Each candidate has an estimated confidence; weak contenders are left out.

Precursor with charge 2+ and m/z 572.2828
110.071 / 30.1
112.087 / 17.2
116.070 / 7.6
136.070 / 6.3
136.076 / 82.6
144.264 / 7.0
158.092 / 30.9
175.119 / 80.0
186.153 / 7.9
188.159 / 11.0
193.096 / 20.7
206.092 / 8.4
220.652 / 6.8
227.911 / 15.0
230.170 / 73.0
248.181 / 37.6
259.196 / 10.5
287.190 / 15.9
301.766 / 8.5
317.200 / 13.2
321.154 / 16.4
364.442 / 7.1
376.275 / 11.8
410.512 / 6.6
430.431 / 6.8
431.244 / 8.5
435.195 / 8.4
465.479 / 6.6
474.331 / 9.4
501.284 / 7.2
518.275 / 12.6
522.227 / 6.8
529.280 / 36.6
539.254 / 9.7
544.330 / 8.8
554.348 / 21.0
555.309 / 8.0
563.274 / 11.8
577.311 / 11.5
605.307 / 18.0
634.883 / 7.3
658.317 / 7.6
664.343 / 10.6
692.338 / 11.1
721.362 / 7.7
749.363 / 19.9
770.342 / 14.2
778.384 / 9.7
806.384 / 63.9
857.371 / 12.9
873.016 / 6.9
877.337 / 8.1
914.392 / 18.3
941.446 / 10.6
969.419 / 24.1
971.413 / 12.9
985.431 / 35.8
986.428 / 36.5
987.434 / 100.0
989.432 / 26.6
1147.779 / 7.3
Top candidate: (+229.16)-GSGSSSGGYR (confidence 0.99)
Modifications: a TMT 6/10/11-plex tag on the N-terminus | Bonds covered: 9 of 9 | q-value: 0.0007 | Taxon: Homo sapiens | Order not shown by the fragments: none
Fragment matches:
110.071 / 30.1 ?
112.087 / 17.2 Imm-R-NH3
116.070 / 7.6 ?
136.070 / 6.3 ?
136.076 / 82.6 Imm-Y
144.264 / 7.0 ?
158.092 / 30.9 y1-NH3
175.119 / 80.0 y1
186.153 / 7.9 ?
188.159 / 11.0 ?
193.096 / 20.7 ?
206.092 / 8.4 ?
220.652 / 6.8 ?
227.911 / 15.0 ?
230.170 / 73.0 cleaved tag
248.181 / 37.6 ?
259.196 / 10.5 a1
287.190 / 15.9 b1
301.766 / 8.5 ?
317.200 / 13.2 ?
321.154 / 16.4 y2-NH3
364.442 / 7.1 ?
376.275 / 11.8 ?
410.512 / 6.6 ?
430.431 / 6.8 ?
431.244 / 8.5 b3
435.195 / 8.4 y4-NH3
465.479 / 6.6 ?
474.331 / 9.4 ?
501.284 / 7.2 ?
518.275 / 12.6 b4
522.227 / 6.8 y5-NH3
529.280 / 36.6 ?
539.254 / 9.7 y5
544.330 / 8.8 ?
554.348 / 21.0 ?
555.309 / 8.0 ?
563.274 / 11.8 prec-H2O++
577.311 / 11.5 a5
605.307 / 18.0 b5
634.883 / 7.3 ?
658.317 / 7.6 ?
664.343 / 10.6 a6
692.338 / 11.1 b6
721.362 / 7.7 a7
749.363 / 19.9 b7
770.342 / 14.2 y8
778.384 / 9.7 a8
806.384 / 63.9 b8
857.371 / 12.9 y9
873.016 / 6.9 ?
877.337 / 8.1 ?
914.392 / 18.3 ?
941.446 / 10.6 ?
969.419 / 24.1 ?
971.413 / 12.9 ?
985.431 / 35.8 ?
986.428 / 36.5 ?
987.434 / 100.0 ?
989.432 / 26.6 ?
1147.779 / 7.3 ?

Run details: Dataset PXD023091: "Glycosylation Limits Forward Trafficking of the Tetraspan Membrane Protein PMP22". Sample origin: Homo sapiens. Recorded for this sample: strain: HEK293; material: cell lysate; treatment: anti-myc co-immunoprecipitation (PMP22 bait); extract: anti-myc immunoprecipitate; method: TMT 6-plex, MudPIT LC-MS/MS. Protease: trypsin. Dissociation method: HCD.